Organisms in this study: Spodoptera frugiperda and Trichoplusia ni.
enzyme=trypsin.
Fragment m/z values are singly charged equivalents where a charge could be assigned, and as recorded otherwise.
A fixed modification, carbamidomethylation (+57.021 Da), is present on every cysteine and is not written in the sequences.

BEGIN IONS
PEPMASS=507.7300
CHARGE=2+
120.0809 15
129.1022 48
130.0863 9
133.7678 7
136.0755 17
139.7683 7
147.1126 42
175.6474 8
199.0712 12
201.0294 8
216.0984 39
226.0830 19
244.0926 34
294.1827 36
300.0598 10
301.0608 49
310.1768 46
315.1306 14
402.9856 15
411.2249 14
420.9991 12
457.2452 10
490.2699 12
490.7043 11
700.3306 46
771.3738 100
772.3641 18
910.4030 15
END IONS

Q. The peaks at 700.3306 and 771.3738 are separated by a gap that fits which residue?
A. The separation is 71.0432, consistent with alanine (A) at residue mass 71.0371.

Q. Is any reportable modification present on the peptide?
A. No modification to report.

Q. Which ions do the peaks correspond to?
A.
147.11 → y1 +K
294.18 → y2 +F
457.25 → y3 +Y
700.33 → y5 +NE
771.37 → y6 +A
244.09 → b2 +NE
315.13 → b3 +A
129.10 → y1-18
130.09 → y1-17
226.08 → b2-18
216.10 → a2
120.08 → immonium F
136.08 → immonium Y

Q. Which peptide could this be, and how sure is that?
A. NEANEYFK [0.99]

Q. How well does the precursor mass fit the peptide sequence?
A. The expected m/z is 507.7300, making the error 0.0 ppm.

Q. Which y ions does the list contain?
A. y1, y2, y3, y5 and y6.